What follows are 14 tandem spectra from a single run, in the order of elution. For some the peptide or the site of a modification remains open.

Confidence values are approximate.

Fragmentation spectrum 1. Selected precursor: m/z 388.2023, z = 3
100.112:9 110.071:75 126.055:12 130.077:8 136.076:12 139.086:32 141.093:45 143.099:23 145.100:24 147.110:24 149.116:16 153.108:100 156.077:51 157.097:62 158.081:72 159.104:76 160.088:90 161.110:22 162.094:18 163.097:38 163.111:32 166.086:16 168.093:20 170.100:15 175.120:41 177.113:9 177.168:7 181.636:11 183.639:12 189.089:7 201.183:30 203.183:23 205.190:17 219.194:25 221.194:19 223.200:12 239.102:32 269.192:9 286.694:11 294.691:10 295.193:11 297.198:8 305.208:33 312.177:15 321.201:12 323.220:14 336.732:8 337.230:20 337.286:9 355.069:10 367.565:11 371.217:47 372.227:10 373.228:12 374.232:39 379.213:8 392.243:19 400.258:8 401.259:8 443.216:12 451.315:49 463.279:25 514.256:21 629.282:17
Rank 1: [+304.2054]-SAADAMHR
Confidence: 0.90
Molecular formula: C40[13C]7H79N16[15N]O15S
Precursor error: -1.4 ppm
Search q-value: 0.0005
Protein's organism: Penaeus vannamei
Observed mass: 1161.585 Da
Order not shown by the fragments: none
Peak identities: y1 175.120, y2 312.177, y3 443.216, y4 514.256, y5 629.282, b1 392.243, b2 463.279, immonium H 110.071

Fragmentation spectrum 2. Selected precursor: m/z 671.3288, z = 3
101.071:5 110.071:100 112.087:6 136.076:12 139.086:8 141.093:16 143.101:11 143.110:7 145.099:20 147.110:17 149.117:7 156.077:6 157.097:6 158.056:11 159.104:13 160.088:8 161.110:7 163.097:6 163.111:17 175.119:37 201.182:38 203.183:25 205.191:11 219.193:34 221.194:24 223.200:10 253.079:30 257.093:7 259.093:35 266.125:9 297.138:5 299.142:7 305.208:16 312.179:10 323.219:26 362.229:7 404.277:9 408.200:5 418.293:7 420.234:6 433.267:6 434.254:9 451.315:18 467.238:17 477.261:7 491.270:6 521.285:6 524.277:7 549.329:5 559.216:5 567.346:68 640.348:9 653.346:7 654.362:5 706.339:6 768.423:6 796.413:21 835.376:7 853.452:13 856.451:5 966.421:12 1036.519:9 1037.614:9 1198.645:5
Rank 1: [+304.2054]-ESFQHLMEGHAEHR
Confidence: 0.99
Molecular formula: C79[13C]7H130N27[15N]O26S
Precursor error: +0.4 ppm
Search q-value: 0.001
Observed mass: 2010.965 Da
Order not shown by the fragments: F3-Q4, G9-E12
Peak identities: y1 175.119, y2 312.179, y6 706.339, y7 835.376, y8 966.421, b1 434.254, b2 521.285, b4 796.413, b5++ 467.238, a3 640.348, a4 768.423, int GHA 266.125, immonium Q 101.071, immonium H 110.071, immonium R-NH3 112.087

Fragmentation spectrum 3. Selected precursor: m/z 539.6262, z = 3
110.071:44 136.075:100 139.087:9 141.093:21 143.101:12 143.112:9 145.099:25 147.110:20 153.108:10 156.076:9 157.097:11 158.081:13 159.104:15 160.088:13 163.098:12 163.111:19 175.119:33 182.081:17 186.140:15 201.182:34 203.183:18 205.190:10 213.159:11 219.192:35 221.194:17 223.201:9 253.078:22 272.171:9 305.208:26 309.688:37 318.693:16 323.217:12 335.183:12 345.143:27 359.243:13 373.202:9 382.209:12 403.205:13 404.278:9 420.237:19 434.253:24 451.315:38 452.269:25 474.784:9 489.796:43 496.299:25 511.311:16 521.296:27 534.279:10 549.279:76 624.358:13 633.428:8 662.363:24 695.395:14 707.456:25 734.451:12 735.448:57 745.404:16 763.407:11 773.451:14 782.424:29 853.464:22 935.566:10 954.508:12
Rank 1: [+304.2054]-EDITASAQHALR with an M+1 precursor
Confidence: 0.99
Molecular formula: C61[13C]7H114N21[15N]O23
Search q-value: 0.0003
Protein's organism: Penaeus vannamei
Observed mass: 1615.857 Da (M+1 peak)
Order not shown by the fragments: A10-L11
Peak identities: y1 175.119, y3 359.243, y4 496.299, y5 624.358, y6 695.395, y7 782.424, y8 853.464, y9 954.508, b1 434.253, b2 549.279, b3 662.363, b4 763.407, b4-H2O 745.404, a2 521.296, immonium H 110.071

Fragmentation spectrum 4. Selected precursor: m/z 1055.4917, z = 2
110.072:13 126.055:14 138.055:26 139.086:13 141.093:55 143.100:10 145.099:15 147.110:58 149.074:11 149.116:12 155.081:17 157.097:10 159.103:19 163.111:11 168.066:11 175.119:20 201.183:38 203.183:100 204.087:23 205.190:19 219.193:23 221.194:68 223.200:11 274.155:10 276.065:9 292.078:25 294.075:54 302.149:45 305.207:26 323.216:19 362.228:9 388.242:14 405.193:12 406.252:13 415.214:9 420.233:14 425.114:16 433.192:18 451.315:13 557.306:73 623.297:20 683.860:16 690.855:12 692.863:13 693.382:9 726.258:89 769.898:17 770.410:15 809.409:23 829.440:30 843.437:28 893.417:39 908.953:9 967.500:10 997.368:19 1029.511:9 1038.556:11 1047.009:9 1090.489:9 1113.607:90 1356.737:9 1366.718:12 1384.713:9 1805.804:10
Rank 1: [+304.2054]-TC[+57.0215]K[+304.2054]DPSSPGFMC[+57.0215]D
Confidence: 0.75
Observed mass: 2108.969 Da
Peak identities: y2 294.075, y3 425.114, y6 726.258, y9 997.368, b1 406.252, b4 1113.607, b7 1384.713, b7++ 692.863, b9++ 769.898, b10++ 843.437, b11++ 908.953, y2-H2O 276.065, b7-H2O 1366.718, b7-H2O++ 683.860, a7 1356.737, int PGF 302.149

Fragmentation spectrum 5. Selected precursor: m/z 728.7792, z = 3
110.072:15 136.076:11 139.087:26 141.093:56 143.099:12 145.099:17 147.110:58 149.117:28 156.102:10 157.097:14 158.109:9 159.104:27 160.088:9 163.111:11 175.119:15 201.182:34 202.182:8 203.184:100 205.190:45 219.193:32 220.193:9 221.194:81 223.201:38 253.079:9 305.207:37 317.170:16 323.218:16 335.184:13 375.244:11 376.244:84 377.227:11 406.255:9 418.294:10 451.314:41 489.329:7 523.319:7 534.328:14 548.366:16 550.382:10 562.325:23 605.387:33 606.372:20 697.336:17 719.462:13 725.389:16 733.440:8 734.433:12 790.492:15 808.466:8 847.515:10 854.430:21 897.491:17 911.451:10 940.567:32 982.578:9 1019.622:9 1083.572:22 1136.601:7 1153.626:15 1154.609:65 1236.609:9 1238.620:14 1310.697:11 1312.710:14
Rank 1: [+304.2054]-TSLIAGPK[+304.2054]EEVK[+304.2054]
Confidence: 0.90
Molecular formula: C77[13C]21H170N23[15N]3O28
Precursor error: -6.2 ppm
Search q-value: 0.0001
Protein's organism: Penaeus vannamei
Observed mass: 2183.316 Da
Order not shown by the fragments: S2-L3, P7-K8
Peak identities: y1 451.314, y2 550.382, y4 808.466, y8++ 733.440, b1 406.255, b3 606.372, b4 719.462, b5 790.492, b6 847.515

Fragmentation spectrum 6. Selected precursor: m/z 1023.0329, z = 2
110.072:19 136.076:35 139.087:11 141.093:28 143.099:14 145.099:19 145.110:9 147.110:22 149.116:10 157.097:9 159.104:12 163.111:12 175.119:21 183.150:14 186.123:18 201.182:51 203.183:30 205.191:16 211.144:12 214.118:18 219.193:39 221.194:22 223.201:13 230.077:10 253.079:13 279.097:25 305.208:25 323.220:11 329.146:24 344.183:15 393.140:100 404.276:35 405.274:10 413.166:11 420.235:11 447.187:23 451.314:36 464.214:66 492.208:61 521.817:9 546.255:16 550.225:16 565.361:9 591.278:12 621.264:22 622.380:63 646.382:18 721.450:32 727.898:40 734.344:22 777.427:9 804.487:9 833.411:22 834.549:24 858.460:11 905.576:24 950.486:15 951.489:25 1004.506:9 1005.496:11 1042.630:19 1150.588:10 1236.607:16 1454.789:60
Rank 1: YDNVVPDAEHALVGNK[+304.2054]
Confidence: 0.99
Molecular formula: C83[13C]7H141N24[15N]O29
Precursor error: -1.0 ppm
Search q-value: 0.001
Observed mass: 2044.051 Da
Order not shown by the fragments: Y1-D2, P6-E9, A11-L12
Peak identities: y1 451.314, y2 565.361, y3 622.380, y4 721.450, y6 905.576, y7 1042.630, y11 1454.789, y11++ 727.898, y12++ 777.427, b2 279.097, b3 393.140, b4 492.208, b5 591.278, a4 464.214, int DNV 329.146, int PDAE 413.166, int PDAEH 550.225, int PDAEHA 621.264, immonium H 110.072, immonium Y 136.076

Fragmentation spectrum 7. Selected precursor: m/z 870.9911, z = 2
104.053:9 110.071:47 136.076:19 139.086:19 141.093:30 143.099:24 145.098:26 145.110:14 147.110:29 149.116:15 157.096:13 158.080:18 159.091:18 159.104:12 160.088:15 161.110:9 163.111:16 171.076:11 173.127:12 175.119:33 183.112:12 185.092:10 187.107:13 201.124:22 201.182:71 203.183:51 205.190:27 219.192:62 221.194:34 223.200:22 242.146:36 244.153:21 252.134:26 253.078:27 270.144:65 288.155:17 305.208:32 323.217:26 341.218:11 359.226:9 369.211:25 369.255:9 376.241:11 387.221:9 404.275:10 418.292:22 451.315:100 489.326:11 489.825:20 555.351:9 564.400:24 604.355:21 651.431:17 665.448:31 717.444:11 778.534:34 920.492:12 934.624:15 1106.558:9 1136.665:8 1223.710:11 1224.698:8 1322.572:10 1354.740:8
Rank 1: VTSVMSSDGVLTIK[+304.2054]
Confidence: 0.99
Molecular formula: C68[13C]7H133N18[15N]O25S
Precursor error: +1.8 ppm
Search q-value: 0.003
Protein's organism: Penaeus vannamei
Observed mass: 1739.968 Da
Order not shown by the fragments: V1-T2, S7-D8, G9-V10
Peak identities: y1 451.315, y2 564.400, y3 665.448, y4 778.534, y6 934.624, y8 1136.665, y9 1223.710, y10 1354.740, b2 201.124, b3 288.155, b4 387.221, b2-H2O 183.112, b3-H2O 270.144, b4-H2O 369.211, a2 173.127, a4 359.226, immonium M 104.053

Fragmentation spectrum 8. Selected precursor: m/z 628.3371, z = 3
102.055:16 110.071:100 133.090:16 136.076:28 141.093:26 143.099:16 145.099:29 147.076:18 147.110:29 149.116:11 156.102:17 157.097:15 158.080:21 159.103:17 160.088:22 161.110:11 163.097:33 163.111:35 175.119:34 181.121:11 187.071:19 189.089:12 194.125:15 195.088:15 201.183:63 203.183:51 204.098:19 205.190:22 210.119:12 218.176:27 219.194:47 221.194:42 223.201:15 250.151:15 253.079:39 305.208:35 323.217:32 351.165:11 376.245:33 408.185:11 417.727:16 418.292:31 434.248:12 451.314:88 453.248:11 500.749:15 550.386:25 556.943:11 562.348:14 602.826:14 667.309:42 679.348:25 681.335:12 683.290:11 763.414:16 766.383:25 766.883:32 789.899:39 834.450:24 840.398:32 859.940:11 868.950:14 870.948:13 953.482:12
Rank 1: no reliable match
Observed mass: 1881.989 Da

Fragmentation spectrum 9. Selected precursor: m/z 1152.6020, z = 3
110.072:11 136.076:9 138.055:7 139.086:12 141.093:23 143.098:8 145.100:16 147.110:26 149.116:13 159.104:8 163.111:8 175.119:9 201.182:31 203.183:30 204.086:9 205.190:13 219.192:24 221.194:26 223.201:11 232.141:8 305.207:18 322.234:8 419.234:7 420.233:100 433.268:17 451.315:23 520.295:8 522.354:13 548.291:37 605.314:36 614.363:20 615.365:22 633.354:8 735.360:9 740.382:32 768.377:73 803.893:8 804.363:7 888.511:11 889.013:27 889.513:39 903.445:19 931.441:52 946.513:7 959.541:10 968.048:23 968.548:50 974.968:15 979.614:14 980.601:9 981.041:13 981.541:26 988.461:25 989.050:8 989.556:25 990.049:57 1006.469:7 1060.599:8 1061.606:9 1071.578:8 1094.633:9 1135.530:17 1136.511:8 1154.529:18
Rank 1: [+304.2054]-QAEAELAEAHDHINDITAQN[+0.9840]GSLTVAK[+304.2054]
Confidence: 0.85
Molecular formula: C133[13C]14H239N41[15N]2O52
Precursor error: +1.5 ppm
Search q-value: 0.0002
Protein's organism: Penaeus vannamei
Observed mass: 3454.784 Da
Order not shown by the fragments: A2-E3, A4-L6, A7-D11, I13-D15, I16-Q19, G21-V25
Peak identities: y1 451.315, y2 522.354, y7 979.614, y8 1094.633, b1 433.268, b3 633.354, b6 946.513, b11++ 735.360, b12++ 803.893, b15++ 974.968, immonium H 110.072

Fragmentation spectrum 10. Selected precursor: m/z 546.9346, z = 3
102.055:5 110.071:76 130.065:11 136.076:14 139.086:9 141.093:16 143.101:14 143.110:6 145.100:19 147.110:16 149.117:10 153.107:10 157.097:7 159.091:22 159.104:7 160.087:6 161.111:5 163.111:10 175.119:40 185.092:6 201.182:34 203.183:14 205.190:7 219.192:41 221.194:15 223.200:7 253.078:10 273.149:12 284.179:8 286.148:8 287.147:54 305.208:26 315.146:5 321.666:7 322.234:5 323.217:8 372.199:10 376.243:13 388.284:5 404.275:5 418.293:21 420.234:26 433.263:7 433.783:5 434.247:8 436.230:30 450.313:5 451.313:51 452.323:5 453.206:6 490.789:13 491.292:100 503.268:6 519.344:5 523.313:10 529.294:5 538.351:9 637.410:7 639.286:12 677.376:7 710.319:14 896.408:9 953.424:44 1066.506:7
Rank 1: [+304.2054]-DH[+15.9949]IGWAWYDR
Confidence: 0.70
Observed mass: 1637.782 Da
Peak identities: y1 175.119, y3 453.206, y4 639.286, y5 710.319, y6 896.408, y7 953.424, y8 1066.506, b1 420.234, b2++ 287.147, b4++ 372.199, int GWA 315.146, immonium H 110.071, immonium Y 136.076, immonium W 159.091, cleaved tag 305.208

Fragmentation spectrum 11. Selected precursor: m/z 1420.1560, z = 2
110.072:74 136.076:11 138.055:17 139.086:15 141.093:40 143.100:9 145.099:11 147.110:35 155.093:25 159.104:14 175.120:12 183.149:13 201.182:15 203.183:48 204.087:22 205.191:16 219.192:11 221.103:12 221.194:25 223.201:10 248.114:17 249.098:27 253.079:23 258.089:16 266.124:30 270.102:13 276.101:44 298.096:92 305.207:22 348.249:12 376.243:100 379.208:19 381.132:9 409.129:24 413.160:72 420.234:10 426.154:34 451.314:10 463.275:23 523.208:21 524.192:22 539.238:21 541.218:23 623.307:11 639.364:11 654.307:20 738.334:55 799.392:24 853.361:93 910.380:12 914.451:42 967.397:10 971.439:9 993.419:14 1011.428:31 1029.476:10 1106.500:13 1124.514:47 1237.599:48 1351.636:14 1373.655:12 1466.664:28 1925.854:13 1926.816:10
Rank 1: [+304.2054]-ASC[+57.0215]DDGTLINDSSLGN[+0.9840]FIIQHC[+57.0215]P
Confidence: 0.99
Molecular formula: C112[13C]7H187N32[15N]O43S2
Precursor error: -4.7 ppm
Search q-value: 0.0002
Protein's organism: Penaeus vannamei
Observed mass: 2838.297 Da
Order not shown by the fragments: S12-G15, F17-I18, C22-P23
Peak identities: y2 276.101, y3 413.160, y4 541.218, y5 654.307, y7 914.451, y8 1029.476, y12 1373.655, b1 376.243, b2 463.275, b3 623.307, b4 738.334, b5 853.361, b6 910.380, b7 1011.428, b8 1124.514, b9 1237.599, b10 1351.636, b11 1466.664, b16 1925.854, y2-H2O 258.089, y4-H2O 523.208, y4-NH3 524.192, b7-H2O 993.419, b8-H2O 1106.500, a1 348.249, int QH 266.124, int HC[+57.0215]-CO 270.102, int HC[+57.0215] 298.096, int IQH 379.208, int QHC[+57.0215] 426.154, int IQHC[+57.0215] 539.238, immonium H 110.072

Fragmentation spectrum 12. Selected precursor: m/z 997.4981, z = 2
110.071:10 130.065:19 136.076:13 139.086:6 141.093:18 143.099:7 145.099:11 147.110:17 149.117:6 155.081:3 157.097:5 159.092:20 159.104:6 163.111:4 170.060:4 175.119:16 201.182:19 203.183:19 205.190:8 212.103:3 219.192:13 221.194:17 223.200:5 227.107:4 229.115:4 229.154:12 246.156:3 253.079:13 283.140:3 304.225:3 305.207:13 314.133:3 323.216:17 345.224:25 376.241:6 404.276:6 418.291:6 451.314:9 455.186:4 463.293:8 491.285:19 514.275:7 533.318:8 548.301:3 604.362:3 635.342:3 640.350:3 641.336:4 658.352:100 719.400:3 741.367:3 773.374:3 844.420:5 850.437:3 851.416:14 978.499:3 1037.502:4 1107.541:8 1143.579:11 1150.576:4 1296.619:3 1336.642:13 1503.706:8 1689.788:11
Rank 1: [+304.2054]-WGSTDWLADPTDVAR
Confidence: 0.99
Molecular formula: C82[13C]7H132N23[15N]O28
Precursor error: -1.6 ppm
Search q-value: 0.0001
Observed mass: 1992.982 Da
Order not shown by the fragments: G2-S3, T4-D5, P10-D12
Peak identities: y1 175.119, y2 246.156, y3 345.224, y6 658.352, y7 773.374, y8 844.420, y10 1143.579, y14 1503.706, b1 491.285, b3 635.342, b5 851.416, b6 1037.502, b7 1150.576, b9 1336.642, y6-H2O 640.350, y6-NH3 641.336, a1 463.293, int DPT 314.133, immonium W 159.092

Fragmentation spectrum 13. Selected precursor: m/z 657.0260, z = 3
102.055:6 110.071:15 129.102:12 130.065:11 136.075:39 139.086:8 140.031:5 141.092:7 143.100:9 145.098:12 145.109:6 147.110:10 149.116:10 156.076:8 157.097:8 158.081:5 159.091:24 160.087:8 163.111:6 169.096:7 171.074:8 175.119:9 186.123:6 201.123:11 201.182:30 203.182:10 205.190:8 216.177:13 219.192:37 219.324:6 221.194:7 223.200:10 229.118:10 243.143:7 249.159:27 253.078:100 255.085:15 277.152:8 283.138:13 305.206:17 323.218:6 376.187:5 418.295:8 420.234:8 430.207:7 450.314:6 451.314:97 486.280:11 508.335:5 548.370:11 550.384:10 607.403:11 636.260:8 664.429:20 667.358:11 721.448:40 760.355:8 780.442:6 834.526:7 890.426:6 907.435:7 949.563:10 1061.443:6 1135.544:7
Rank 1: LYGGSPANFLDLGGGVK[+304.2054]
Confidence: 0.99
Molecular formula: C83[13C]7H141N22[15N]O26
Precursor error: -3.1 ppm
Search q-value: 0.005
Protein's organism: Penaeus vannamei
Observed mass: 1968.056 Da
Order not shown by the fragments: L1-Y2, G3-N8
Peak identities: y1 451.314, y2 550.384, y3 607.403, y4 664.429, y5 721.448, y6 834.526, y7 949.563, b2 277.152, b8 760.355, b9 907.435, b11 1135.544, a2 249.159, int PAN 283.138, int FLD 376.187, int PANF 430.207, immonium Y 136.075

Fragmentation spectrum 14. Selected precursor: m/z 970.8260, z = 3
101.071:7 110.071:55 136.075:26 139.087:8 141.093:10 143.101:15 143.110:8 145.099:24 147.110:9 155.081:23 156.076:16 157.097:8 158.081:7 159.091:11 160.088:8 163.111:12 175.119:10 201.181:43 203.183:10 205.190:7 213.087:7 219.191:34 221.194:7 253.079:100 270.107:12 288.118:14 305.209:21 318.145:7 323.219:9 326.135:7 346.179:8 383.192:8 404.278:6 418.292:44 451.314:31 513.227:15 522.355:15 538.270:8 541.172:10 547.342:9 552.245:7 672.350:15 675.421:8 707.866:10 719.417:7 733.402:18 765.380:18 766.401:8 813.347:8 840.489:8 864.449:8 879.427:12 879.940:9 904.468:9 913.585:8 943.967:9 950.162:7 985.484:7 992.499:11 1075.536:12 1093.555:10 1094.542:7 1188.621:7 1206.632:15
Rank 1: [+304.2054]-LEGEMQTLHADLEEMLN[+0.9840]EAK[+304.2054]
Confidence: 0.60
Alternatives: [+304.2054]-LEGEMQTLHADLEEMLNEAK[+304.2054] with an M+1 precursor - 0.30
The 1 Da shift has two readings: isotope or deamidation.
Protein's organism: Penaeus vannamei
Observed mass: 2909.456 Da
Peak identities (best match): y1 451.314, y2 522.355, b1 418.292, b2 547.342, b4 733.402, b5 864.449, b6 992.499, b7 1093.555, b8 1206.632, b9++ 672.350, b10++ 707.866, b11++ 765.380, b7-H2O 1075.536, b8-H2O 1188.621, immonium Q 101.071, immonium H 110.071

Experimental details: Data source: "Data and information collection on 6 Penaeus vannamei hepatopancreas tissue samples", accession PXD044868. The sample derives from Penaeus vannamei. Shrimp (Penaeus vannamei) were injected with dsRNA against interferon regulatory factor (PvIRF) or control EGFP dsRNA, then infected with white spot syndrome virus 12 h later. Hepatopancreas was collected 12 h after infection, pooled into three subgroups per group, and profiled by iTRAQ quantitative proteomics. The protease used was trypsin. Instrument used: Q Exactive HF.